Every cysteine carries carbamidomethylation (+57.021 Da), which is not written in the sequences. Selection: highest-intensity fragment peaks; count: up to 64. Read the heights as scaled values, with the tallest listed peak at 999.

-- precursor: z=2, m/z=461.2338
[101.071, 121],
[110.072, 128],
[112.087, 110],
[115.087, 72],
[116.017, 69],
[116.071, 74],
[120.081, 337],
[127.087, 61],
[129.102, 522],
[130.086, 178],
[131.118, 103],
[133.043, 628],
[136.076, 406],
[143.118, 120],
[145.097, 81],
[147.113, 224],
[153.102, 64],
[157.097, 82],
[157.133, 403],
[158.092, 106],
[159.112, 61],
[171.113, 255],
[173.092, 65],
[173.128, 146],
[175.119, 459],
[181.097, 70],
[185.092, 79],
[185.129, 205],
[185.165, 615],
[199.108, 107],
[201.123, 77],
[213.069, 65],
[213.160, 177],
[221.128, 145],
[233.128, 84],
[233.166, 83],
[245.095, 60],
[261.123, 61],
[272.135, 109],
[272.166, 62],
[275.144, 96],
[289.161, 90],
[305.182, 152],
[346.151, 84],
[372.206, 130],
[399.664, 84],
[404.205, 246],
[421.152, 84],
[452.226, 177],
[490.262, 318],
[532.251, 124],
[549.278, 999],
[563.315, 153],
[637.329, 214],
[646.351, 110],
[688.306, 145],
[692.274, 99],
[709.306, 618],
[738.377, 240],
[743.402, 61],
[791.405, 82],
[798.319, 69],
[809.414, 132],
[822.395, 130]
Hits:
* VLCPYNR (99%)
Modifications: only the fixed ones
Precursor mass error: -0.8 ppm
Intensity explained: 44%
Order not fixed by the main ion series: none
Fragment matches: 112.09 = Imm-R-NH3; 133.04 = Imm-C(cam); 136.08 = Imm-Y; 158.09 = y1-NH3; 175.12 = y1; 185.17 = a2; 213.16 = b2; 272.14 = y2-NH3; 275.14 = y4(2+); 289.16 = y2; 421.15 = CPY internal; 452.23 = y3; 532.25 = y4-NH3; 549.28 = y4; 692.27 = y5-NH3; 709.31 = y5; 822.40 = y6

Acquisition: Species in the dataset: Mycobacterium tuberculosis and Homo sapiens. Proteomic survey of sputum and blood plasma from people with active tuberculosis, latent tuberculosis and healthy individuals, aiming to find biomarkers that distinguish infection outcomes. Experimental condition: extract: FASP tryptic digest. The proteins had been digested by trypsin. MS/MS on Q Exactive, fragmentation by HCD.